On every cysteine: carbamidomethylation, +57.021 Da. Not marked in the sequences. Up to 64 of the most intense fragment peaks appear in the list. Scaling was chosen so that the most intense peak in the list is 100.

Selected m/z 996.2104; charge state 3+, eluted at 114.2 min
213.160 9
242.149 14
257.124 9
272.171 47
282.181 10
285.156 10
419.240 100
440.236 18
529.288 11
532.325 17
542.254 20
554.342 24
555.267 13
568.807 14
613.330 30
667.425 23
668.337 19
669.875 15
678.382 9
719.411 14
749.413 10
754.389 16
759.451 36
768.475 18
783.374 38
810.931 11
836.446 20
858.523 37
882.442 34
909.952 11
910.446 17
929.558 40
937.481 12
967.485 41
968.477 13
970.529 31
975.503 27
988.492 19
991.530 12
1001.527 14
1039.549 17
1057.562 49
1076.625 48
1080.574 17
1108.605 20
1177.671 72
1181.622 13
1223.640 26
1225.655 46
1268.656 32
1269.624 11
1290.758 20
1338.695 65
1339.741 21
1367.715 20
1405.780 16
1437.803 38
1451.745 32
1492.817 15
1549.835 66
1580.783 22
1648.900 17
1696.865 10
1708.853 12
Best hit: RVQAVLTSDSPALVGSN(deam)ITFAVNLIFPR [good, 90%]
Modifications: deamidation on N17
Chemical formula: C135H220N36O40
Calculated mass: 2985.6288 Da
Error: -6.5 ppm
Intensity explained: 56%
Backbone bonds with an ion: 19 of 27
Protein: Transmembrane glycoprotein NMB (GPNMB, Q14956)
Residues: 77-104
Protein's organism: Homo sapiens
Neutral mass: 2985.609 Da
Peak annotations: 213.160 is int(VL); 272.171 is y2; 282.181 is int(PAL); 285.156 is int(AVN); 419.240 is y3; 529.288 is b10(2+); 532.325 is y4; 554.342 is b5; 568.807 is b11-18(2+); 613.330 is b12(2+); 667.425 is b6; 669.875 is b13(2+); 719.411 is b14(2+); 759.451 is y6; 768.475 is b7; 858.523 is y7; 929.558 is y8; 970.529 is b9; 1039.549 is b10-18; 1057.562 is b10; 1076.625 is y9; 1177.671 is y10; 1225.655 is b12; 1290.758 is y11; 1405.780 is y12; 1437.803 is b14; 1492.817 is y13; 1549.835 is y14; 1648.900 is y15

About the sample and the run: Organism(s): Homo sapiens. Experimental condition: material: lung tissue; clinical group: lung adenocarcinoma tumor; method: nanoLC-MS/MS, Q Exactive Plus, data-dependent, label-free. Fragmented using HCD.